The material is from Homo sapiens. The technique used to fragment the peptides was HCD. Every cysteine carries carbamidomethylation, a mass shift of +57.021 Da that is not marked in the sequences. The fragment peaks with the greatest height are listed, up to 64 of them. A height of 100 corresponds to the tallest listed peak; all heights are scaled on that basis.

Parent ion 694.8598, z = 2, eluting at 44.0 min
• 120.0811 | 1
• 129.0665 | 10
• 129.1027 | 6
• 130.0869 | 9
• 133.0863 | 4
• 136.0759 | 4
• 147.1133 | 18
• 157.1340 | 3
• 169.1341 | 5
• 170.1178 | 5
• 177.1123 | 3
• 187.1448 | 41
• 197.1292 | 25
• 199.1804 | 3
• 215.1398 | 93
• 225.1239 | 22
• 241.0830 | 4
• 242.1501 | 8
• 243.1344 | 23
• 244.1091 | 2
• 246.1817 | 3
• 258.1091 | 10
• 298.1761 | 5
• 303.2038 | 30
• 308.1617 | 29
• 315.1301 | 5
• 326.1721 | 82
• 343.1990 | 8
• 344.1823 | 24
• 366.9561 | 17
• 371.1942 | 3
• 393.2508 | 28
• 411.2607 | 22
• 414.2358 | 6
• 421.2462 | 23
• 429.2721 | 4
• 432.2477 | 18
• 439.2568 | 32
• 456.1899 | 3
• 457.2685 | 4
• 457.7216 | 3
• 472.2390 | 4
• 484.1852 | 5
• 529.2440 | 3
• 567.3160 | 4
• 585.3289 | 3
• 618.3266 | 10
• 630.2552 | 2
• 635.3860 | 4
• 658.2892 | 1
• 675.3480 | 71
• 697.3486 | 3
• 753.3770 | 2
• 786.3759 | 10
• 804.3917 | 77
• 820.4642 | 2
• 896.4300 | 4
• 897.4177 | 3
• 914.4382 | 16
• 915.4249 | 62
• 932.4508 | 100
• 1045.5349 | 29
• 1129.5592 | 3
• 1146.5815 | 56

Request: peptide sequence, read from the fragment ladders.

The precursor sits at m/z 694.8598 with charge 2+, so the neutral mass is 1387.705 Da.

y series from the C-terminal end, starting value H2O + H+ (19.018):
y1 147.1133: +128.0955 = K
y2 246.1817: +99.0684 = V
y3 303.2038: +57.0221 = G
y4 432.2477: +129.0439 = E
y5 618.3266: +186.0789 = W
y6 675.3480: +57.0214 = G
y7 804.3917: +129.0437 = E
y8 932.4508: +128.0591 = Q
y9 1045.5349: +113.0841 = L/I
y10 1146.5815: +101.0466 = T
What is left from the last y ion to MH+: 242.13 = a gap, perhaps E + L/I, or K + N

Reading from the N-terminal end, the b series starts at a proton (1.007):
b2 243.1344: +242.1271 = a gap, perhaps E + L/I, or K + N
b3 344.1823: +101.0479 = T
b4 457.2685: +113.0862 = L/I
b5 585.3289: +128.0604 = Q

Putting the steps together: [242.1271 Da]TLQEGWEGVK. This is not a full sequence. Mass does not tell L from I, so L stands for either.

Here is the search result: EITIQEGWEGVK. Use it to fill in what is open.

EI weighs 242.127, for the gap of 242.1271.
Its calculated mass is 1387.698 Da, and the precursor gives 1387.705.

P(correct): 99%
Annotation:
y1-H2O 129.10
y1-NH3 130.09
y1 147.11
a2 215.14
b2-H2O 225.12
int IQ 242.15
b2 243.13
int GW 244.11
y2 246.18
int QE 258.11
y3 303.20
int QEG 315.13
b3-H2O 326.17
int TIQ 343.20
b3 344.18
int IQE 371.19
y4-H2O 414.24
a4 429.27
y4 432.25
b4-H2O 439.26
b4 457.27
y8-H2O^2+ 457.72
int TIQE 472.24
b5-H2O 567.32
b5 585.33
y5 618.33
y6 675.35
b6-NH3 697.35
b7-H2O 753.38
y7-H2O 786.38
y7 804.39
y8-H2O 914.44
y8-NH3 915.42
y8 932.45
y9 1045.53
y10-NH3 1129.56
y10 1146.58